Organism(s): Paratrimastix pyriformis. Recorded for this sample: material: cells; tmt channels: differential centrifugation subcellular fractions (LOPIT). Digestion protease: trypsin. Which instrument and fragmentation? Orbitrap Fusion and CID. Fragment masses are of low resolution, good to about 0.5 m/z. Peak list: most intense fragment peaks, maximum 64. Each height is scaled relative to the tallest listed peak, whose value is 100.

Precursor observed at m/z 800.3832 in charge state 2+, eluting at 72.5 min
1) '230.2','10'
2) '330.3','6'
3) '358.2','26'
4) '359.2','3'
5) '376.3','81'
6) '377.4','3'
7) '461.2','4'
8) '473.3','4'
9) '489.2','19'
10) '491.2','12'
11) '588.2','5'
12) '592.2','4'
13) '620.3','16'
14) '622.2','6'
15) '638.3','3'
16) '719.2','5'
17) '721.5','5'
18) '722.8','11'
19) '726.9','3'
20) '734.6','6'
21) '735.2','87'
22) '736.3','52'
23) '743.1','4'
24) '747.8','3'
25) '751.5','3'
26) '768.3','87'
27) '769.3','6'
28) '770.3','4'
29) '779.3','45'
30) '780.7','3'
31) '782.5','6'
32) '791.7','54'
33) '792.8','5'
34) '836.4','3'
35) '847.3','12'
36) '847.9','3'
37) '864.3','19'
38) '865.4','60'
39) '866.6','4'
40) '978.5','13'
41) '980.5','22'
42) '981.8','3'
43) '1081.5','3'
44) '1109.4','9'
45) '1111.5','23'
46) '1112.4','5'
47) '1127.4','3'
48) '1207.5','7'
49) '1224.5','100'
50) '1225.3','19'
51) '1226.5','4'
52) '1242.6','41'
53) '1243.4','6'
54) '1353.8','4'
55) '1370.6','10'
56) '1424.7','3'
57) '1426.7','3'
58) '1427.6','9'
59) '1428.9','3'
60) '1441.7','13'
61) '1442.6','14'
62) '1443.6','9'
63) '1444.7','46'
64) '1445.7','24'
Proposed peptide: [TMT6plex]-QMMDENMDK[TMT6plex] (prob. 99%)
Modified residues: a TMT 6/10/11-plex tag on the N-terminus and a TMT 6/10/11-plex tag on K9
Elemental formula: C59[13C]8H112N14[15N]2O22S3
Error: +0.6 ppm
Share of listed intensity explained: 64%
Bonds covered: 8 of 8
Source protein: Aldehyde dehydrogenase (PAPYR_6856, A0ABQ8UEA7)
Measured neutral mass: 1598.752 Da
Residues whose order the peaks leave open: none
Fragment matches:
| m/z | ion |
|---|---|
| 376.3 | y1 +K[TMT6plex] |
| 491.2 | y2 +D |
| 622.2 | y3 +M |
| 736.3 | y4 +N |
| 865.4 | y5 +E |
| 980.5 | y6 +D |
| 1111.5 | y7 +M |
| 1242.6 | y8 +M |
| 358.2 | b1 +[TMT6plex]-Q |
| 489.2 | b2 +M |
| 620.3 | b3 +M |
| 735.2 | b4 +D |
| 864.3 | b5 +E |
| 978.5 | b6 +N |
| 1109.4 | b7 +M |
| 1224.5 | b8 +D |
| 473.3 | y2-H2O |
| 847.3 | b5-NH3 |
| 1207.5 | b8-NH3 |
| 330.3 | a1 |
| 461.2 | a2 |
| 592.2 | a3 |
| 836.4 | a5 |
| 1081.5 | a7 |
| 791.7 | precursor-H2O++ |
| 377.4 | y1 iso1 |
| 866.6 | y5 iso1 |
| 1112.4 | y7 iso1 |
| 1243.4 | y8 iso1 |